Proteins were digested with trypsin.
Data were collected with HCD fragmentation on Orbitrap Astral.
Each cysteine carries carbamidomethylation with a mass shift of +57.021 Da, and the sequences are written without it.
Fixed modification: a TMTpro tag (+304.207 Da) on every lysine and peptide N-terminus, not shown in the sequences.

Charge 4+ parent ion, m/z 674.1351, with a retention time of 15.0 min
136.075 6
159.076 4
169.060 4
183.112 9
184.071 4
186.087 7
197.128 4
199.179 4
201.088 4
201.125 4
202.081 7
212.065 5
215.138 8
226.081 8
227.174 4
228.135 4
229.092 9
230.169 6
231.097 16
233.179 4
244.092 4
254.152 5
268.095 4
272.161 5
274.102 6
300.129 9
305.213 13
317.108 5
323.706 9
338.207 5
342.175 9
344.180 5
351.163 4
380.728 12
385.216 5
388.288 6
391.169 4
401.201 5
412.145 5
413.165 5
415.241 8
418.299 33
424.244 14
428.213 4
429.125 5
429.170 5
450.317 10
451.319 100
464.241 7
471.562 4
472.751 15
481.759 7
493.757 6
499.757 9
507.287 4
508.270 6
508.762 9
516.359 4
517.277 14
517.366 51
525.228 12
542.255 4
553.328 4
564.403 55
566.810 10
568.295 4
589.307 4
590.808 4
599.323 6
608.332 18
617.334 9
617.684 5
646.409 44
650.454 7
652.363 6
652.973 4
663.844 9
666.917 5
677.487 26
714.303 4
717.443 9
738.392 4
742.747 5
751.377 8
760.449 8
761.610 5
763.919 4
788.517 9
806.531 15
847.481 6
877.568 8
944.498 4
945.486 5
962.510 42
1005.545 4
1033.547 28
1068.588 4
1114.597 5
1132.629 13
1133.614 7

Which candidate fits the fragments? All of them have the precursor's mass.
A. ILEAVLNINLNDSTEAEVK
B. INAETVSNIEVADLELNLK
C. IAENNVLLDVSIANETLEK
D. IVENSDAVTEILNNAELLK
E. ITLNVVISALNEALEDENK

Selected: D, IVENSDAVTEILNNAELLK.

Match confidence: 0.99
Assignments: internal VT-H2O = 183.112, internal NS-H2O = 184.071, internal NA = 186.087, internal IL-CO = 199.179, internal AE = 201.088, internal VT = 201.125, internal NS = 202.081, internal EN-H2O = 226.081, internal IL = 227.174, internal LN = 228.135, internal NN = 229.092, internal TE = 231.097, internal EN = 244.092, internal AVT-H2O = 254.152, internal AVT = 272.161, internal SDA = 274.102, internal NNA = 300.129, tag ion = 305.213, internal NSD = 317.108, internal LNN = 342.175, internal TEI = 344.180, internal AVTE = 401.201, b(1) = 418.299, internal NAEL = 428.213, internal NNAE = 429.170, y(1) = 451.319, b(2) = 517.366, y(7)++ = 553.328, y(2) = 564.403, b(3) = 646.409, y(3) = 677.487, b(4) = 760.449, y(4)-H2O = 788.517, y(4) = 806.531, b(5) = 847.481, y(5) = 877.568, b(6)-H2O = 944.498, b(6)-NH3 = 945.486, b(6) = 962.510, b(7) = 1033.547, b(8)-H2O = 1114.597